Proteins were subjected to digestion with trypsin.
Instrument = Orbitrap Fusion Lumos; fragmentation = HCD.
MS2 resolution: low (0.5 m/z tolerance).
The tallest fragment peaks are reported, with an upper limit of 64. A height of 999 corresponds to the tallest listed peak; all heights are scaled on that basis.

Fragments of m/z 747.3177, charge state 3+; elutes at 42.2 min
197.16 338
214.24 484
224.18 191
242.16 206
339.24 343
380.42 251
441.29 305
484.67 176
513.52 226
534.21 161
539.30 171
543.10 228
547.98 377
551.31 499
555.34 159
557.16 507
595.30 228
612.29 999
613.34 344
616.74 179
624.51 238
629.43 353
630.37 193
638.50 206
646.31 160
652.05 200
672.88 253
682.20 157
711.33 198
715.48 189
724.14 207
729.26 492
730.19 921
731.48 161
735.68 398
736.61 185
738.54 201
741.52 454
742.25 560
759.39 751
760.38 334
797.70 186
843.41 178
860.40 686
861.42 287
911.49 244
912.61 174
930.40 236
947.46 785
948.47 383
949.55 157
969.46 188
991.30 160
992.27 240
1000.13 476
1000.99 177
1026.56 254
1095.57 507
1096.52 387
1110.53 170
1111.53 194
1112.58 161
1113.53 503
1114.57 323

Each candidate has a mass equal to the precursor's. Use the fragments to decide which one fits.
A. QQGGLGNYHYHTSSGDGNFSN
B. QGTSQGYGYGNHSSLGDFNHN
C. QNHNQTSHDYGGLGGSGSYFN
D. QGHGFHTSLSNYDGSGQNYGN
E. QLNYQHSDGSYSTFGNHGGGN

Candidate E: QLNYQHSDGSYSTFGNHGGGN. Matched b and y ions stand at 4 for A, 5 for B, 7 for C, 5 for D and 14 for E.

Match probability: 0.99
Labelled peaks: y5 (441.29); y6 +N (555.34); y7 +G (612.29); y8 +F (759.39); y8(2+) (380.42); y9 +T (860.40); y10 +S (947.46); y11 +Y (1110.53); y15(2+) (729.26); y16(2+) +H (797.70); y19(2+) +NYQ (1000.13); b2 +QL (242.16); y7-17 (595.30); y10-17 (930.40); b2-18 (224.18); b3-17 (339.24); b11-18(2+) (638.50); a2 (214.24); b15(2+) or y9-17 (843.41); y7 M+1 (613.34); y8 M+1 (760.38); y10 M+1 (948.47)